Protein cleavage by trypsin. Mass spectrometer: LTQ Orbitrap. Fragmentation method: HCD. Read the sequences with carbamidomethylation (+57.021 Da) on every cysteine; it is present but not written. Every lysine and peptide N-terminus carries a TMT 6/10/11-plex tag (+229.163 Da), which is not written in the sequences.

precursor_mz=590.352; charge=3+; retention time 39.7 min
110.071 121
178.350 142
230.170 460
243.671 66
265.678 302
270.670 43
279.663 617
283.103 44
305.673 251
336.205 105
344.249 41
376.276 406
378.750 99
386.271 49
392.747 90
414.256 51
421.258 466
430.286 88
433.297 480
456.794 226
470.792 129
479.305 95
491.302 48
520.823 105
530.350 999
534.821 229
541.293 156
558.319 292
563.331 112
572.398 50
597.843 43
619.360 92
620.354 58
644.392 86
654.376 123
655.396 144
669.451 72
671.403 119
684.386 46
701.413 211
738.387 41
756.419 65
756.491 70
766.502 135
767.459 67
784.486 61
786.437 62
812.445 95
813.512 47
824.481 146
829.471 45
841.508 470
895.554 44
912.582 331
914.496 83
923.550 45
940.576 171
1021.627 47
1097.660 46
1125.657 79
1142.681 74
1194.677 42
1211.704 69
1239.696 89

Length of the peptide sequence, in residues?
Its length is 13 residues.

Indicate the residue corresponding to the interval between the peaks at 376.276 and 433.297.
A gap of 57.021 fits glycine (G), residue mass 57.021.

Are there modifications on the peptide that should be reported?
Nope.

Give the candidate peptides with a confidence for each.
RGDIIGVQGNPGK (0.99)

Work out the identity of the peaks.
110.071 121 none
178.350 142 none
230.170 460 tag ion
243.671 66 none
265.678 302 y3(2+)
270.670 43 none
279.663 617 b3(2+)
283.103 44 none
305.673 251 none
336.205 105 b4(2+)
344.249 41 none
376.276 406 y1
378.750 99 none
386.271 49 b1
392.747 90 b5(2+)
414.256 51 none
421.258 466 b6(2+)
430.286 88 none
433.297 480 y2
456.794 226 none
470.792 129 b7(2+)
479.305 95 none
491.302 48 none
520.823 105 none
530.350 999 y3
534.821 229 b8(2+)
541.293 156 b3-17
558.319 292 b3
563.331 112 b9(2+)
572.398 50 none
597.843 43 none
619.360 92 none
620.354 58 b10(2+)
644.392 86 y4
654.376 123 b4-17
655.396 144 none
669.451 72 none
671.403 119 b4
684.386 46 y5-17
701.413 211 y5
738.387 41 none
756.419 65 none
756.491 70 a5
766.502 135 none
767.459 67 b5-17
784.486 61 b5
786.437 62 none
812.445 95 y6-17
813.512 47 a6
824.481 146 b6-17
829.471 45 y6
841.508 470 b6
895.554 44 none
912.582 331 a7
914.496 83 none
923.550 45 b7-17
940.576 171 b7
1021.627 47 none
1097.660 46 a9
1125.657 79 b9
1142.681 74 none
1194.677 42 none
1211.704 69 a10
1239.696 89 b10

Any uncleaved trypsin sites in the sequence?
1, C-terminal to R1.

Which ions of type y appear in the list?
y1, y2, y3, y4, y5 and y6.

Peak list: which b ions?
b1, b3, b4, b5, b6, b7, b8, b9 and b10.

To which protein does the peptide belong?
Lysine--tRNA ligase (KARS1, Q15046, Homo sapiens), residues 178 to 190.